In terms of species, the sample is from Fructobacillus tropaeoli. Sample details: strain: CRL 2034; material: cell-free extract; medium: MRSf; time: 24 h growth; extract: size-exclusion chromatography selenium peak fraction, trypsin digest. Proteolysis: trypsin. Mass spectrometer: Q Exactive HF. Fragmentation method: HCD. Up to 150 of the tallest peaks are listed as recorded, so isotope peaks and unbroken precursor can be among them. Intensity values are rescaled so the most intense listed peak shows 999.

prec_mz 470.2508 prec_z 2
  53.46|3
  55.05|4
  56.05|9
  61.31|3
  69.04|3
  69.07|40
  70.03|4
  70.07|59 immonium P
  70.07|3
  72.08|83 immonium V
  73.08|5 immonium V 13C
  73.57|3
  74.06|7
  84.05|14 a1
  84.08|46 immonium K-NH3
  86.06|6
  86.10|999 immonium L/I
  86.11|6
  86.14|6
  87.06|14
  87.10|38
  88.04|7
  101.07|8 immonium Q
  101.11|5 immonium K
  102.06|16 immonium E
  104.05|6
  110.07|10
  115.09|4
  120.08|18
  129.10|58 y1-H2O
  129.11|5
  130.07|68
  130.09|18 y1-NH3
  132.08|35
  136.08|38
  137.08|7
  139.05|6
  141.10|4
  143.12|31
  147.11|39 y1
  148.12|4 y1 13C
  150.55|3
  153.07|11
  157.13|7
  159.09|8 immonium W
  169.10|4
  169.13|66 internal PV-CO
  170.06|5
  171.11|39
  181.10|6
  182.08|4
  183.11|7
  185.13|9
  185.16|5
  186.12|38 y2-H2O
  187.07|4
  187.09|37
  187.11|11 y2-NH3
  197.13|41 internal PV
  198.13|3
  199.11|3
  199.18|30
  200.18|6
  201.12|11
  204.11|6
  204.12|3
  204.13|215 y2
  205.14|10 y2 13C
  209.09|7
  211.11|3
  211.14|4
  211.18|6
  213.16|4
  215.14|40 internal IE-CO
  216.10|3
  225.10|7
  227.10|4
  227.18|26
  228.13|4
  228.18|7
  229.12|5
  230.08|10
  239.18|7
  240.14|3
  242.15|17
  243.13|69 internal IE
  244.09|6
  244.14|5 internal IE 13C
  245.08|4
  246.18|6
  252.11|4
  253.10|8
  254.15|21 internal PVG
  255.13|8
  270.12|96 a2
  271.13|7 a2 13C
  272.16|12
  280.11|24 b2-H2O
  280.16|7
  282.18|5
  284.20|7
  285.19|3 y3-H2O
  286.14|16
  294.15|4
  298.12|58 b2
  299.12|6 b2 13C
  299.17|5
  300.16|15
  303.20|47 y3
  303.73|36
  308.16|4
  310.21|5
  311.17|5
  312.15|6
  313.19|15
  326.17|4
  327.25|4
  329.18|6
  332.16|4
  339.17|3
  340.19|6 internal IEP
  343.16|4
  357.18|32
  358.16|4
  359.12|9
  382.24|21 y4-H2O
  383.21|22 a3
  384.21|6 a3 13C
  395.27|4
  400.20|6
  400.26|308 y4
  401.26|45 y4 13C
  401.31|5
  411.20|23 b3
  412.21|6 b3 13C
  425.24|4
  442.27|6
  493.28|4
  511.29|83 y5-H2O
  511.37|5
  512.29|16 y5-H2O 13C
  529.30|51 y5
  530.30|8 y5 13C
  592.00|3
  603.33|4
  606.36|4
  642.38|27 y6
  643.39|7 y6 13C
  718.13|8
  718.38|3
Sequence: [Gln->pyro-Glu]-QWIEPVGK (very strong)
Elemental formula: C45H66N10O12
Precursor mass error: +0.9 ppm
Explained intensity: 73%
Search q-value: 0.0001
Order taken from the database: Q1-W2